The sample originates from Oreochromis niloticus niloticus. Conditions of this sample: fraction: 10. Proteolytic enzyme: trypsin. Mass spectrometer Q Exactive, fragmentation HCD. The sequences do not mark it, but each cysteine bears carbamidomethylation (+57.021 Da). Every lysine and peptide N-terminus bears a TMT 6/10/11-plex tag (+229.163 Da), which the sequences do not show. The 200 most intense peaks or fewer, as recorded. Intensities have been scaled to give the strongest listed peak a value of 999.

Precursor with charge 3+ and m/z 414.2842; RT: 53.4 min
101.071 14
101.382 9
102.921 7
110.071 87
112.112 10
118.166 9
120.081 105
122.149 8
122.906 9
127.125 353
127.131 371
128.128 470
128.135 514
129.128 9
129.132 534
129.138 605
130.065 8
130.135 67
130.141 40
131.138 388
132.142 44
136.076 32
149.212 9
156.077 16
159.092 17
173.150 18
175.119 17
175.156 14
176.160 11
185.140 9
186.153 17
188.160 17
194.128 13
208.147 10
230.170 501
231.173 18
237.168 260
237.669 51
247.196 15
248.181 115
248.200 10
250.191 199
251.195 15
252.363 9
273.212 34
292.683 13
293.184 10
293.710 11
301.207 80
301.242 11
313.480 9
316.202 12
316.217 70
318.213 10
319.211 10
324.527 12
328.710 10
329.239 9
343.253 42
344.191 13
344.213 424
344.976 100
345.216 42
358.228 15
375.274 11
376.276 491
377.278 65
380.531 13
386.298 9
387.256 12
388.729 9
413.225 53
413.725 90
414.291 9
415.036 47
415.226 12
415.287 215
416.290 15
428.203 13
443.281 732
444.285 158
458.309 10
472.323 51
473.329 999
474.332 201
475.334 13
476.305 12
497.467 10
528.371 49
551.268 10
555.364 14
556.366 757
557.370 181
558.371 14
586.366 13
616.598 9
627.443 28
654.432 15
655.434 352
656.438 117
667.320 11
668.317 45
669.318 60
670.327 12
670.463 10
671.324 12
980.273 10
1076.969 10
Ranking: {"NVIVIPK": 0.95}
Monoisotopic mass: 1239.8320 Da
Precursor error: -1.0 ppm
Bonds covered: 6 of 6
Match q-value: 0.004
Protein match: aldose reductase (LOC100700843, A0A669D799)
Location: 265-271
Species: Oreochromis niloticus
Neutral mass: 1239.831 Da
Order taken from the database: none
Annotation:
  127.125 tag reporter
  127.131 tag reporter
  128.128 tag reporter
  128.135 tag reporter
  129.128 tag reporter
  129.132 tag reporter
  129.138 tag reporter
  130.135 tag reporter
  130.141 tag reporter
  131.138 tag reporter
  132.142 tag reporter iso1
  230.170 cleaved tag
  231.173 cleaved tag iso1
  237.168 y2++
  237.669 y2++ iso1
  293.710 y3++
  316.217 a1
  344.213 b1
  345.216 b1 iso1
  376.276 y1
  377.278 y1 iso1
  443.281 b2
  444.285 b2 iso1
  473.329 y2
  474.332 y2 iso1
  475.334 y2 iso2
  528.371 a3
  556.366 b3
  557.370 b3 iso1
  558.371 b3 iso2
  627.443 a4
  655.434 b4
  656.438 b4 iso1